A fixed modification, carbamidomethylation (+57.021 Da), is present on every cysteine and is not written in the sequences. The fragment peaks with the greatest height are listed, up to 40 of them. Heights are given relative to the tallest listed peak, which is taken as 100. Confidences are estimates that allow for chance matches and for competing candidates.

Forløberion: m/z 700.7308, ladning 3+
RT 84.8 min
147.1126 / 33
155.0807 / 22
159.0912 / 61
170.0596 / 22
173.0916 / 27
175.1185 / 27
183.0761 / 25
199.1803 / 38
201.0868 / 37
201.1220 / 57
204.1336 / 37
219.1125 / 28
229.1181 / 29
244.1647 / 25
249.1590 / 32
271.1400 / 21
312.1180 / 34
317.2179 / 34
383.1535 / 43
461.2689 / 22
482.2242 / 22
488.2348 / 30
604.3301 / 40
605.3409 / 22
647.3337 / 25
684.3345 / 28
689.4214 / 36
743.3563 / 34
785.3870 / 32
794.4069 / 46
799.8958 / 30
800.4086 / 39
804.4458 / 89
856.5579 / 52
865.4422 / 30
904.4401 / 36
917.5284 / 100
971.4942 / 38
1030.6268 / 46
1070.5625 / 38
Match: LYNGPGVVGNVLIDSTAIIGK
Confidence: fairly high
Competing matches: none close
Bond coverage: 8 of 20
Stretches of unproven order: L1-N10, S15-I18
Peak assignments: y1+ = 147.1126 | y2+ = 204.1336 | a2+ = 249.1590 | internal VGN = 271.1400 | y3+ = 317.2179 | b7-NH3+ = 684.3345 | y7+ = 689.4214 | y8+ = 804.4458 | y9+ = 917.5284 | b10+ = 971.4942 | b11+ = 1070.5625

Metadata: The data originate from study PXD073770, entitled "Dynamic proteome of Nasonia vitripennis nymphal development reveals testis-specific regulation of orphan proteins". This one is from Nasonia vitripennis. The proteins underwent trypsin digestion. MS/MS acquired on Q Exactive HF.